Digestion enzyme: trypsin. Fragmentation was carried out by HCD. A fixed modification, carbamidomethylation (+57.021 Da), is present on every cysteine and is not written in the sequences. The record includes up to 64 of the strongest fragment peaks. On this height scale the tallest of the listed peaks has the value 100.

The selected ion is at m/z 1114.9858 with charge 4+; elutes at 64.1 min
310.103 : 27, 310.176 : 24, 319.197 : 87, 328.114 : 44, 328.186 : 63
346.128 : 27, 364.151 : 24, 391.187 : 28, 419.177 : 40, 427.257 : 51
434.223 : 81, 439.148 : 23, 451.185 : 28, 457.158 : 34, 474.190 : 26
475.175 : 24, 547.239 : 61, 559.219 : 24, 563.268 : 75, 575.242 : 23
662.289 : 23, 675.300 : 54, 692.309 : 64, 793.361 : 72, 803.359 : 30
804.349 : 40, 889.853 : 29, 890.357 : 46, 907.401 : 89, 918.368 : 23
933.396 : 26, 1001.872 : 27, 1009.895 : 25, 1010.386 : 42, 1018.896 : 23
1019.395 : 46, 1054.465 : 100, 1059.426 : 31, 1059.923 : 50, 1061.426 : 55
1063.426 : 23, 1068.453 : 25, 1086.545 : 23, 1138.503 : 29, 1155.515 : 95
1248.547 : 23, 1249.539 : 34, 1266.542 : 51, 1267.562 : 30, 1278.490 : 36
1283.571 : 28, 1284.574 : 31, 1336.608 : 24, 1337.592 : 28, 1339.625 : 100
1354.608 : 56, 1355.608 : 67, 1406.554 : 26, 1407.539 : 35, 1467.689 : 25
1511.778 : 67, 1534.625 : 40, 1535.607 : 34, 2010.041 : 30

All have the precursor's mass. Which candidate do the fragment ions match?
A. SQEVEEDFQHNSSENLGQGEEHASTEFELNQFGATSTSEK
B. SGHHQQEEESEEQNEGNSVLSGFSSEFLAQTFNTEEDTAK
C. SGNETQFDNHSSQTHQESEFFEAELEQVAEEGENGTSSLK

B, that is, SGHHQQEEESEEQNEGNSVLSGFSSEFLAQTFNTEEDTAK. Matched b and y ions stand at 1 for A, 23 for B and 1 for C.

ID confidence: near certain, 99%
Assigned peaks: 319.197: y3, 364.151: internal SEF, 391.187: a4, 419.177: b4, 434.223: y4, 451.185: internal FSSE, 547.239: b5, 563.268: y5, 575.242: b10^2, 675.300: b6, 692.309: y6, 793.361: y7, 804.349: b7, 889.853: b15^2, 890.357: y8-17, 907.401: y8, 918.368: b16^2, 933.396: b8, 1009.895: b18-18^2, 1010.386: b18-17^2, 1018.896: b18^2, 1019.395: b18^2 13C, 1054.465: y9, 1059.426: b19-18^2, 1059.923: b19-17^2, 1138.503: y10-17, 1155.515: y10, 1266.542: y11-17, 1278.490: b11, 1283.571: y11, 1284.574: y11 13C, 1336.608: y12-18, 1337.592: y12-17, 1354.608: y12, 1355.608: y12 13C, 1407.539: b12, 1467.689: y13, 1535.607: b13